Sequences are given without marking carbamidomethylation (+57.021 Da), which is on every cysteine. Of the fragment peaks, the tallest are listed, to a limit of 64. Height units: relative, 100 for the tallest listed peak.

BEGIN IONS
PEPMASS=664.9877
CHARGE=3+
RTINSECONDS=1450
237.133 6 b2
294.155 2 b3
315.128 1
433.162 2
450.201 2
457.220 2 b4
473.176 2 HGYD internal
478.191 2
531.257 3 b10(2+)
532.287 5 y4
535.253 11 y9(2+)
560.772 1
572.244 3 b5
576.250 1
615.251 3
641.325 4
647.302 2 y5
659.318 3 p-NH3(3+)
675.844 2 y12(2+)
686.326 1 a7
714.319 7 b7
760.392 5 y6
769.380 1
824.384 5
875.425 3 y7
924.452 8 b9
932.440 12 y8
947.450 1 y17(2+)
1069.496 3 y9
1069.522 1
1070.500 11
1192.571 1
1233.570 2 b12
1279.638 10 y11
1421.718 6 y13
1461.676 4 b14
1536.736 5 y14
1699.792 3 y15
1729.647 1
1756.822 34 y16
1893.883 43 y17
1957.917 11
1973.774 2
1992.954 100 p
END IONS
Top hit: VHGYDAAPIHGDLDQTQR
How sure: 99%
Molecular formula: C85H129N27O29 | Precursor mass error: -1.8 ppm | Intensity explained: 85% | Source protein: DEAD-box ATP-dependent RNA helicase RhpA (rhlB, A0A0H3C8I9) | Organism: Caulobacter vibrioides

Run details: Source organism: Caulobacter vibrioides NA1000. Sample details: strain: NA1000; material: whole cells. Protein digestion was performed with trypsin. The measurements were made on timsTOF Pro.